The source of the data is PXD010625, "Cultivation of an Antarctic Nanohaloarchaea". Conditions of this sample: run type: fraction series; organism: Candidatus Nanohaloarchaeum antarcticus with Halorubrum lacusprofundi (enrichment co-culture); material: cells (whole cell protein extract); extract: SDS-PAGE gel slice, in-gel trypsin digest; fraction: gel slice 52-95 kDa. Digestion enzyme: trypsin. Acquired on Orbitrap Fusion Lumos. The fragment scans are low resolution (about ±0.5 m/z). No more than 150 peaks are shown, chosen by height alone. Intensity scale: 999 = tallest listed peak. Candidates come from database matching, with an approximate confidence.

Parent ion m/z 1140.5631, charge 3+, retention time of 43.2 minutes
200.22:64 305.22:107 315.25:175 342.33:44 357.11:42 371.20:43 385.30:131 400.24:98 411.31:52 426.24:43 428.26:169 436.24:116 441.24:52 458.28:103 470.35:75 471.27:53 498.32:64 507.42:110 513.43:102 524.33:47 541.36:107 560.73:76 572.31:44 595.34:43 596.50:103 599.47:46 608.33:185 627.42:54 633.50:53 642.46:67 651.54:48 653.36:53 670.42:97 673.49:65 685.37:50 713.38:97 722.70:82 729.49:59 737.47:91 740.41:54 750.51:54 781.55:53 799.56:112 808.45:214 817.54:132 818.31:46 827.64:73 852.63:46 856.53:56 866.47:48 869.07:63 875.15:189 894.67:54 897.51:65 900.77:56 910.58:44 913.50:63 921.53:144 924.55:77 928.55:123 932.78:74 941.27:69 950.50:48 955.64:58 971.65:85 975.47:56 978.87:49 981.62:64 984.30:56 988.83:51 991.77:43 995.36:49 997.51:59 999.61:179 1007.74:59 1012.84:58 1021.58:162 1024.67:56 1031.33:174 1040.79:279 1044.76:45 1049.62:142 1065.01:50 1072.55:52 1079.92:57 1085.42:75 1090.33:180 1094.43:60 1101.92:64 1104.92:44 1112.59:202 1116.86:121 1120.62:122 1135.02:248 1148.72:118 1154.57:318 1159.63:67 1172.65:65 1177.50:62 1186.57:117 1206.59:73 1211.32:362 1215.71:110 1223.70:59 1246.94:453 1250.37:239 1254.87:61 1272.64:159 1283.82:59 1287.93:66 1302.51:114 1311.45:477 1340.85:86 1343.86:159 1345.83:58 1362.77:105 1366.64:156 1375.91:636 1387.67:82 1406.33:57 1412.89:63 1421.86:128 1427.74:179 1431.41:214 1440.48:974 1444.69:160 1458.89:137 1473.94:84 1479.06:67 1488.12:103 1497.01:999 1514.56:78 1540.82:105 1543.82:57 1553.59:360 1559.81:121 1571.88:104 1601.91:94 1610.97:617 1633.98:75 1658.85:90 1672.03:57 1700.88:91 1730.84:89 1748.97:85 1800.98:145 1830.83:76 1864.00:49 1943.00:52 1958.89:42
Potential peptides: {"AKDILEEEAIEVSEDDRDTLVQIAETAMTGK": 0.99}
Formula: C143H239N37O57S
Calculated mass: 3418.6661 Da
Precursor error: +0.4 ppm
Share of listed intensity explained: 57%
Bonds covered: 26 of 30
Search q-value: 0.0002
Precursor neutral mass: 3418.667 Da
Residues the ladder does not order: A1-K2, T19-L20, T29-K31
Matched peaks:
200.22	b(2)
305.22	y(3)
315.25	b(3)
400.24	b(7)++ or a(4)
411.31	b(4)-NH3
428.26	b(4)
436.24	y(4)
507.42	y(5)
524.33	b(5)-NH3
541.36	b(5)
608.33	y(6)
653.36	b(6)-NH3
670.42	b(6)
737.47	y(7)
799.56	b(7)
808.45	y(8)
817.54	y(15)++
875.15	y(16)++
921.53	y(9)
928.55	b(8)
999.61	b(9)
1040.79	y(19)++
1049.62	y(10)
1090.33	y(20)++
1112.59	b(10)
1148.72	y(11)
1154.57	y(21)++
1186.57	b(21)++
1211.32	y(22)++
1223.70	b(11)-H2O
1246.94	y(23)++
1250.37	b(22)++
1311.45	y(24)++
1340.85	b(12)
1362.77	y(13)
1366.64	y(25)-H2O++
1375.91	y(25)++
1427.74	b(13)
1431.41	y(26)-H2O++
1440.48	y(26)++
1497.01	y(27)++
1553.59	y(28)++
1601.91	y(29)-H2O++
1610.97	y(29)++
1633.98	y(15)
1748.97	y(16)
1864.00	y(17)
1943.00	b(17)